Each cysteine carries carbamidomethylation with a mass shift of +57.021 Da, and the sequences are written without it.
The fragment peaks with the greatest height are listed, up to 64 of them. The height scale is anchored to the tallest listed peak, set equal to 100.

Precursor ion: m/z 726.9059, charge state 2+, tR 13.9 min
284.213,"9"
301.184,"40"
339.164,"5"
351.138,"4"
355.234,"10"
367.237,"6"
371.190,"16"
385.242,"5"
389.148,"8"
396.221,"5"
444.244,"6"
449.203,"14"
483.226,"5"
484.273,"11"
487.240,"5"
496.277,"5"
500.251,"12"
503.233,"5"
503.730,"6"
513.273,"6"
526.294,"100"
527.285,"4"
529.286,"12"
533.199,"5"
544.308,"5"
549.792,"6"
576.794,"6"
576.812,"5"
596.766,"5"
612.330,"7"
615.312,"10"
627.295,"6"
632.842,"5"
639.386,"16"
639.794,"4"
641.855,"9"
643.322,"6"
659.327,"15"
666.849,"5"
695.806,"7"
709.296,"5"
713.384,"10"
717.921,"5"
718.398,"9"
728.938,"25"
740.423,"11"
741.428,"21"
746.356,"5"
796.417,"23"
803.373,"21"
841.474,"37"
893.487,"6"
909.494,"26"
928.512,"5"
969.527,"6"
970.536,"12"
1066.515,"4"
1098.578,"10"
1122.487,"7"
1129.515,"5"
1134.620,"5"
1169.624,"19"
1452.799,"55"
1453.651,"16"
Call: VAIAEQTTIPQPGK
Probability correct: 50%
Could also be: VAIAEQTTLPQPGK - 50%
I/L variants: identical fragment masses.
Peak identities (best match):
y3: 301.18
b4: 355.23
internal QTTI: 444.24
b5: 484.27
y5: 526.29
y10++: 549.79
y11-NH3++: 576.79
b6: 612.33
y12-H2O++: 632.84
y6: 639.39
y12++: 641.86
b7: 713.38
prec-NH3++: 718.40
y7: 740.42
b8-H2O: 796.42
y8: 841.47
b9-H2O: 909.49
y9: 969.53
y10: 1098.58
b11-H2O: 1134.62
y11: 1169.62
prec: 1452.80

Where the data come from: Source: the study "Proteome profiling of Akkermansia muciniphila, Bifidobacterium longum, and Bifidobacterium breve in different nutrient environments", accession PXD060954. Source organism: Akkermansia muciniphila ATCC BAA-835. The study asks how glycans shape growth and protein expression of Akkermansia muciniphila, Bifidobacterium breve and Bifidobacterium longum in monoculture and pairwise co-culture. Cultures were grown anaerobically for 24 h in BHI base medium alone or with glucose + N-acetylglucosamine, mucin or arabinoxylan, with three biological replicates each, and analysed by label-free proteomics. The sample: strain: ATCC BAA-835; treatment: monoculture; medium: BHI base medium; material: cell pellet; time: 24 h. Proteins were subjected to digestion with trypsin. The mass spectrometer used for acquisition was timsTOF Pro.